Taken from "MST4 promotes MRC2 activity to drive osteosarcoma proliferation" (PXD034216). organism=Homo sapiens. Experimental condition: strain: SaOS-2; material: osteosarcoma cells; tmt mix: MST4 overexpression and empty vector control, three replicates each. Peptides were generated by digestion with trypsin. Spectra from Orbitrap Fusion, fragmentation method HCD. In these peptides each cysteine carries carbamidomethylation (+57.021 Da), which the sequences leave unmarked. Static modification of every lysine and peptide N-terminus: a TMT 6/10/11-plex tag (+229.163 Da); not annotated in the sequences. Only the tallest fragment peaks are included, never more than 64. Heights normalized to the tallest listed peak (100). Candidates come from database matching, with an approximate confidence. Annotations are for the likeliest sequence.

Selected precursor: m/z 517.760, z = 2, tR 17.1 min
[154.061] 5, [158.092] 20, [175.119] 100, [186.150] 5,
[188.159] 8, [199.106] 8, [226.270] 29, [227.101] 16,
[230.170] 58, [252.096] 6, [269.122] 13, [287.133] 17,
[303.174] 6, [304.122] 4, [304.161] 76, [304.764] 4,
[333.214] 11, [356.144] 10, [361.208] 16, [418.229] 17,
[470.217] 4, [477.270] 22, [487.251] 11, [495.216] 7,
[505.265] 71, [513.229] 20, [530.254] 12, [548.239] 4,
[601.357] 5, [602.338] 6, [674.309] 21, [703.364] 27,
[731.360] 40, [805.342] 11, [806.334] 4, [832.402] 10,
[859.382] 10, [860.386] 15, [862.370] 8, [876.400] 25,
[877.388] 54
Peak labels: 175.12 y1 +R; 304.16 y2 +E; 530.25 y4 +PE; 674.31 y6 +GS; 361.21 b1 +M; 418.23 b2 +G; 505.27 b3 +S; 731.36 b5 +PE; 860.39 b6 +E; 158.09 y1-NH3; 287.13 y2-NH3; 513.23 y4-NH3; 487.25 b3-H2O; 333.21 a1; 477.27 a3; 703.36 a5; 832.40 a6; 199.11 PE-CO internal; 227.10 PE internal; 356.14 PEE internal; 230.17 whole tag
Candidates:
1) MGSPEER (confidence 90%)
Formula: C39[13C]4H72N11[15N]O15S
Theoretical neutral mass: 1033.5065 Da
Intensity explained: 73%
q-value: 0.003
Protein match: Rab3 GTPase-activating protein catalytic subunit (RAB3GAP1, Q15042)
Position in protein: 917-923
Protein's organism: Homo sapiens
Precursor neutral mass: 1033.505 Da
Order not shown by the fragments: P4-E5